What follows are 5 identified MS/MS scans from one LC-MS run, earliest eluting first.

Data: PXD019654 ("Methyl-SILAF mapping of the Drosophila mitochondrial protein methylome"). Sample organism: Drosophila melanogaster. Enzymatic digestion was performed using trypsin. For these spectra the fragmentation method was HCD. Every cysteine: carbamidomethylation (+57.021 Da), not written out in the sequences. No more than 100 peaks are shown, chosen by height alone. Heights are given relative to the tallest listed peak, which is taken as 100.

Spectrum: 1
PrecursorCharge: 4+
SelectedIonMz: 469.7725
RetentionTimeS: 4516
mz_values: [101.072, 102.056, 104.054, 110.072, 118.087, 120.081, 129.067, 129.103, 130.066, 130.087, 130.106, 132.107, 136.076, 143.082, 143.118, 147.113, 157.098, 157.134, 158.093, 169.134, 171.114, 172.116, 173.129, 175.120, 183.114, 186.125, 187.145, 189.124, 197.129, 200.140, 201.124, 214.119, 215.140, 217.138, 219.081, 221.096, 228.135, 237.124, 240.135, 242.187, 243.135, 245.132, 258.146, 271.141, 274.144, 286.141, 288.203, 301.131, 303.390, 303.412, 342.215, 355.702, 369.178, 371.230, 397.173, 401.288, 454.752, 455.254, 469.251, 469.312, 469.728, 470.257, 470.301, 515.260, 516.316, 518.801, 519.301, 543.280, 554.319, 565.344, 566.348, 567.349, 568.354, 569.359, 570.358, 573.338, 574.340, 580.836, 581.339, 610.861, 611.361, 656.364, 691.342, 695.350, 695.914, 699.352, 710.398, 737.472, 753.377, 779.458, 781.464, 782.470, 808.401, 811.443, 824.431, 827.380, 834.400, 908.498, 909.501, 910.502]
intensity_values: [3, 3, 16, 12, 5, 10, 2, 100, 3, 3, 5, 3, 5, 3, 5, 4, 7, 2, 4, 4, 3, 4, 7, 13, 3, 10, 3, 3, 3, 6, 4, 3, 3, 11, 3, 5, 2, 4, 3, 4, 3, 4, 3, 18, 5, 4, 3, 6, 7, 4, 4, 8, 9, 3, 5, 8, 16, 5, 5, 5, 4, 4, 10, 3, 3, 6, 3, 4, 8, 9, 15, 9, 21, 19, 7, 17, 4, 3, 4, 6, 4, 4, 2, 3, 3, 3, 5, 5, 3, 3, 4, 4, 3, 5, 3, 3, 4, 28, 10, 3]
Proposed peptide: LKEN(deam)GLLAKPTHGDIIR
Confidence: firm, 98%
Alternatives: n/a
PTMs: deamidation on N4 | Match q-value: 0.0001 | From protein: Ornithine aminotransferase, mitochondrial (Oat, Q9VW26) | Location: 389-405 | Protein's organism: Drosophila melanogaster | Residues whose order the peaks leave open: L1-K2
Labelled peaks: 102.06 imm. E; 110.07 imm. H; 158.09 y1-NH3; 175.12 y1; 242.19 b2; 286.14 internal N(deam)GL; 288.20 y2; 355.70 y6++; 371.23 b3; 401.29 y3; 454.75 y8++; 455.25 y8++ iso1; 516.32 y4; 518.80 y9++; 519.30 y9++ iso1; 543.28 b5; 554.32 y10++; 573.34 y5; 574.34 y5 iso1; 610.86 y11++; 611.36 y11++ iso1; 656.36 b6; 695.91 y13++; 710.40 y6; 811.44 y7; 908.50 y8; 909.50 y8 iso1; 910.50 y8 iso2

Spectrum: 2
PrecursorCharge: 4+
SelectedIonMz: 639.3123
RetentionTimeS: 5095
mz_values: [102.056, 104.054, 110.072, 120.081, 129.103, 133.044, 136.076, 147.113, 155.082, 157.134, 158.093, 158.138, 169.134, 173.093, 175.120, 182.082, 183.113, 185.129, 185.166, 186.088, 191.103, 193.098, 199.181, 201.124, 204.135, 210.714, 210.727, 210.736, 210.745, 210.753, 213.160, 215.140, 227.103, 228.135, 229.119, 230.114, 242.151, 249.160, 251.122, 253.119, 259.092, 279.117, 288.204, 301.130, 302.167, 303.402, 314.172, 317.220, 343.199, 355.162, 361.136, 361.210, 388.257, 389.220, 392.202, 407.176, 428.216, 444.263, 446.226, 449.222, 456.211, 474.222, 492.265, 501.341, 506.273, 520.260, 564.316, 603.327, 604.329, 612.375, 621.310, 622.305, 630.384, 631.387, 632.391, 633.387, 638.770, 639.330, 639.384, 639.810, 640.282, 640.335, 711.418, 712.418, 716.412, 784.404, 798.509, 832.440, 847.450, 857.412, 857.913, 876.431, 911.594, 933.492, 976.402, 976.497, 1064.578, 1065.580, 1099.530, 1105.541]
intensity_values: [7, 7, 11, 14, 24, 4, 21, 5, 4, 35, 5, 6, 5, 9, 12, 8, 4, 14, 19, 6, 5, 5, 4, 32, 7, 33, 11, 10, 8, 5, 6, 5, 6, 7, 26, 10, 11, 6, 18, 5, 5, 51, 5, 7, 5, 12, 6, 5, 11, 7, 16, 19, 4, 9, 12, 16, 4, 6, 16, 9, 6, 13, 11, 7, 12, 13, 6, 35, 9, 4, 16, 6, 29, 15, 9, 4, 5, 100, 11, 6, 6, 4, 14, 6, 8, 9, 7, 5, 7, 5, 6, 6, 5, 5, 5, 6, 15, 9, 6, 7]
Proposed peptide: VEEPEQKPCTLHEEMLPPAYR as its M+1 isotope
Confidence: firm, 99%
Alternatives: n/a
PTMs: only the fixed ones | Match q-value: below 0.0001 | From protein: Small ribosomal subunit protein bS6m (mRpS6, Q9VZD5) | Location: 96-116 | Protein's organism: Drosophila melanogaster | Residues whose order the peaks leave open: V1-E2, E3-K7, P8-H12, P18-Y20
Labelled peaks: 102.06 imm. E; 104.05 imm. M; 110.07 imm. H; 133.04 imm. C(cam); 136.08 imm. Y; 158.09 y1-NH3; 175.12 y1; 201.12 a2; 229.12 b2; 302.17 y5++; 355.16 internal PEQ; 506.27 y4; 603.33 y5; 604.33 y5 iso1; 716.41 y6; 847.45 y7; 857.41 y14++; 857.91 y14++ iso1; 976.50 y8; 1099.53 b19-H2O++; 1105.54 y9

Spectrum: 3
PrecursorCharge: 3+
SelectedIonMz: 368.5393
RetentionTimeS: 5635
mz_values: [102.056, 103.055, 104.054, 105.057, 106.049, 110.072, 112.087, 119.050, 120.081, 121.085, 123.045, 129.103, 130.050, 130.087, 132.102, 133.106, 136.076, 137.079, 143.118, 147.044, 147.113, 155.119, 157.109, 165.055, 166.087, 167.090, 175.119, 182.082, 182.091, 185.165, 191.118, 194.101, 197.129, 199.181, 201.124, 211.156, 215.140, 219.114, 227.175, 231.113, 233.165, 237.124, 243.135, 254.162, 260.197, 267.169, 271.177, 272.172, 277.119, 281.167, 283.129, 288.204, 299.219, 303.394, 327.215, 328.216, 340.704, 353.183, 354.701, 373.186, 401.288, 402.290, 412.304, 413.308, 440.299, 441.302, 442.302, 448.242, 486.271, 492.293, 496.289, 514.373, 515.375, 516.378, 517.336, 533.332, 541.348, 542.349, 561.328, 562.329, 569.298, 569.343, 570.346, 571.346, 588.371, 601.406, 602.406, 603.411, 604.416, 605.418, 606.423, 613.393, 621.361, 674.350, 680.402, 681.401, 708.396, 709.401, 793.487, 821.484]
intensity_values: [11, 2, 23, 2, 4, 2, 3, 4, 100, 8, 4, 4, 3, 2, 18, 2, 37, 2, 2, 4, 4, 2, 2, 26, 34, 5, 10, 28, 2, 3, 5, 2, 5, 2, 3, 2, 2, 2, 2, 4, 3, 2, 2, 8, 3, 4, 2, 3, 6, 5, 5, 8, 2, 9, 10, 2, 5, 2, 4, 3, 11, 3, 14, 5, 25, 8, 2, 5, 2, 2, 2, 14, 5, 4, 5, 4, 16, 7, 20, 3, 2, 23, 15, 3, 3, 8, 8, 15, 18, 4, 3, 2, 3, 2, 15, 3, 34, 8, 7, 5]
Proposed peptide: RPHGLFITY
Confidence: firm, 99%
Alternatives: n/a
PTMs: none | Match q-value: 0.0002 | From protein: Malic enzyme (Men-b, E1JIZ4) | Location: 157-165 | Protein's organism: Drosophila melanogaster | Residues whose order the peaks leave open: R1-P2, H3-G4
Labelled peaks: 110.07 imm. H; 112.09 imm. R-NH3; 120.08 imm. F; 121.09 imm. F iso1; 136.08 imm. Y; 137.08 imm. Y iso1; 182.08 y1; 254.16 b2; 281.17 b5++; 283.13 y2; 354.70 b6++; 448.24 b4; 533.33 a5; 561.33 b5; 562.33 b5 iso1; 680.40 a6; 681.40 a6 iso1; 708.40 b6; 709.40 b6 iso1; 793.49 a7; 821.48 b7

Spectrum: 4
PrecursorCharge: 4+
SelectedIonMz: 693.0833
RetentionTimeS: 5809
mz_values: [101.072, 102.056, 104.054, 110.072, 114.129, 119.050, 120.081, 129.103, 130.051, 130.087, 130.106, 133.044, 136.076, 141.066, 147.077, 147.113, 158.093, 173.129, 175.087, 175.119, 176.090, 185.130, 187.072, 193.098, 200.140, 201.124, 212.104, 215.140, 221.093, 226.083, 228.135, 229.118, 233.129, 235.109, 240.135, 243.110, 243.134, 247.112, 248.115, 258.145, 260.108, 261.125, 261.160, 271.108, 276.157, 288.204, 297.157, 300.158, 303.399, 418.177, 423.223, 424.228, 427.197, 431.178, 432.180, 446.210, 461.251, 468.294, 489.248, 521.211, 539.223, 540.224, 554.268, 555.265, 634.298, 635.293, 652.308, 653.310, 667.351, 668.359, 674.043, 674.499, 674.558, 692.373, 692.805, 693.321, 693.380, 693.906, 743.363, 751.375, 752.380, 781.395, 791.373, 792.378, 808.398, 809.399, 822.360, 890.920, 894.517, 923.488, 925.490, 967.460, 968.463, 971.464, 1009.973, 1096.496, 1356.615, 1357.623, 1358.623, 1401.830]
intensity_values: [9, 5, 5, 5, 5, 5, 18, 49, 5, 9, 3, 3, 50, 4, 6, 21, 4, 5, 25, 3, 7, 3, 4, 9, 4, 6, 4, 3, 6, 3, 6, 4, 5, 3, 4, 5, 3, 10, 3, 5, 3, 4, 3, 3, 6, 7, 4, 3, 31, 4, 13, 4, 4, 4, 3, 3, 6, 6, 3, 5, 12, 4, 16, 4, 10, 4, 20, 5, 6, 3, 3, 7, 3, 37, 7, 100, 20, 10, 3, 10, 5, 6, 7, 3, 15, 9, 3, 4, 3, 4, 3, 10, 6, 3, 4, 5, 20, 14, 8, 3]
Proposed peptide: NEHGTIVGYQNAKPYEGENLMFEK as its M+1 isotope
Confidence: good, 85%
Alternatives: NEHGTIVGYQN(deam)AKPYEGENLMFEK (speculative, 10%)
The extra dalton could be deamidation or an isotope peak.
PTMs: none | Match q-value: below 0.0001 | From protein: Glutamate dehydrogenase, mitochondrial (Gdh, P54385) | Location: 344-367 | Protein's organism: Drosophila melanogaster | Residues whose order the peaks leave open: N1-T5, Q10-K13, P14-Y15, G17-E18
Labelled peaks (best match): 101.07 imm. Q; 102.06 imm. E; 104.05 imm. M; 110.07 imm. H; 120.08 imm. F; 129.10 y1-H2O; 130.09 y1-NH3; 130.11 y1-H2O iso1; 136.08 imm. Y; 147.11 y1; 187.07 internal EG; 193.10 internal GY-CO; 200.14 internal AK; 215.14 internal TI; 221.09 internal GY; 226.08 b2-H2O; 228.14 internal NL; 233.13 internal PY-CO; 243.11 internal QN; 258.15 y2-H2O; 261.13 internal PY; 276.16 y2; 423.22 y3; 424.23 y3 iso1; 521.21 b5-H2O; 539.22 b5; 540.22 b5 iso1; 554.27 y4; 634.30 b6-H2O; 652.31 b6; 653.31 b6 iso1; 667.35 y5; 668.36 y5 iso1; 751.38 b7; 752.38 b7 iso1; 781.40 y6; 791.37 b8-NH3; 792.38 b8-NH3 iso1; 808.40 b8; 809.40 b8 iso1; 890.92 y15-NH3++; 967.46 y8; 968.46 y8 iso1; 971.46 b9; 1096.50 y9; 1356.62 y11; 1357.62 y11 iso1; 1358.62 y11 iso2

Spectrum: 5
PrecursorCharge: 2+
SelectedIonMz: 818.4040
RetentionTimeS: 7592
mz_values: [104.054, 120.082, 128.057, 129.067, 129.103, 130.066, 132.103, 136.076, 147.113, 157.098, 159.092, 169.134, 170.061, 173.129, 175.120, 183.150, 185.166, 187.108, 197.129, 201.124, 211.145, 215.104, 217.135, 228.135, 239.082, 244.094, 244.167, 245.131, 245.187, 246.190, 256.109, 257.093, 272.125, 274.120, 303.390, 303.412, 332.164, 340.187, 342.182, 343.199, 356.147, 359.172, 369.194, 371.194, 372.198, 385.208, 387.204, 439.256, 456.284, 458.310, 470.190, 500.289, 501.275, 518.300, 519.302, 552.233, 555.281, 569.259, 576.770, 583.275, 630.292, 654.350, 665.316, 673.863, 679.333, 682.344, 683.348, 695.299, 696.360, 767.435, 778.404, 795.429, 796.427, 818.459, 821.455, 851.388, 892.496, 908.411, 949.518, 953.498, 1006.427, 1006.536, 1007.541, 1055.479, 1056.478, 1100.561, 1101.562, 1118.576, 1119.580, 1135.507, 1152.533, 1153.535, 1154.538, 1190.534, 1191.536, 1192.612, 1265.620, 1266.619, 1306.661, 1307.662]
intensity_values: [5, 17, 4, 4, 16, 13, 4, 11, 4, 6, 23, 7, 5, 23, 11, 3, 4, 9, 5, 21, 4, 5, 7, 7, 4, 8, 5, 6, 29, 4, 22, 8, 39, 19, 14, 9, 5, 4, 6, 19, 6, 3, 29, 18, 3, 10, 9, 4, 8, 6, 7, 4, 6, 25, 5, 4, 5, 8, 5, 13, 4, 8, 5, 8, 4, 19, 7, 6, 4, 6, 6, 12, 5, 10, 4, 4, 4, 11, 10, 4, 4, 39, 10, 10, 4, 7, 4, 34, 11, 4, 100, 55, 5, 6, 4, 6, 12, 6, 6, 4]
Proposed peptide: GVDVLPFGGVGMSGMGR
Confidence: firm, 99%
Alternatives: n/a
PTMs: none | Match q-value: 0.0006 | Residues whose order the peaks leave open: G1-V2, G9-V10, G11-G16
Labelled peaks: 104.05 imm. M; 120.08 imm. F; 129.10 a2; 157.10 b2; 175.12 y1; 272.13 b3; 343.20 a4; 359.17 internal PFGG; 371.19 b4; 372.20 b4 iso1; 576.77 y12++; 695.30 y7; 851.39 y9; 908.41 y10; 1055.48 y11; 1056.48 y11 iso1; 1135.51 y12-NH3; 1152.53 y12; 1153.54 y12 iso1; 1154.54 y12 iso2; 1265.62 y13; 1266.62 y13 iso1